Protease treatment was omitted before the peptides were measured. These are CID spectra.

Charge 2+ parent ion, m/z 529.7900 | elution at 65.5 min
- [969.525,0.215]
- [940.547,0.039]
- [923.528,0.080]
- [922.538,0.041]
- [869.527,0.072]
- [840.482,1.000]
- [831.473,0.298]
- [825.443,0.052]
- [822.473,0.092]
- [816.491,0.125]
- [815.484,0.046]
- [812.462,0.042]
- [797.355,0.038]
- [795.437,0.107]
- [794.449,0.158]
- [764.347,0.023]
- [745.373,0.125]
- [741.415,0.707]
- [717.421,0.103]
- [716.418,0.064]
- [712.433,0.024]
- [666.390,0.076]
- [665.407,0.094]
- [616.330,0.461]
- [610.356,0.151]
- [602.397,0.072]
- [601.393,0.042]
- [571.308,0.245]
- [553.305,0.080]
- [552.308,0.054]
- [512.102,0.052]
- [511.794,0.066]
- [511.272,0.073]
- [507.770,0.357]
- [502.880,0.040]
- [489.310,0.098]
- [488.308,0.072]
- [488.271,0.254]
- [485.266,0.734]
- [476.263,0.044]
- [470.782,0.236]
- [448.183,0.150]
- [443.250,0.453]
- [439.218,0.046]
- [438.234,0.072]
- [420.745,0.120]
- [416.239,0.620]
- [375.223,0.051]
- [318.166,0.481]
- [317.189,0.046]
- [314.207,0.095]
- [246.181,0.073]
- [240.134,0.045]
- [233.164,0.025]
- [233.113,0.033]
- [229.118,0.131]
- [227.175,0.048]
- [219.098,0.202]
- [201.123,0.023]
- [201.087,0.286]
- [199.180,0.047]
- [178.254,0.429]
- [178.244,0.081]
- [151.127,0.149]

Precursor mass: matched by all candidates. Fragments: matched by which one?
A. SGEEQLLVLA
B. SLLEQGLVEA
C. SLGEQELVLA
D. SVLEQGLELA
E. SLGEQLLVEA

B
Match counts for b and y ions: 1 for A, 12 for B, 2 for C, 1 for D and 6 for E.

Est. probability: 99%
Annotated peaks:
840.482: b8
741.415: b7
318.166: y3
616.330: y6
443.250: b4
201.087: y2-H2O
488.271: y5
571.308: b5
969.525: b9
219.098: y2
229.118: internal VE
745.373: y7
314.207: b3
822.473: b8-H2O
227.175: internal LL
199.180: internal LL-CO
201.123: b2
Likely interfering peptide: QLVDIIEKV, 2+, precursor 528.82. Ions: y2 246.181, y3 375.223, y4 488.308, y5 601.393, y6 716.418, y7 815.484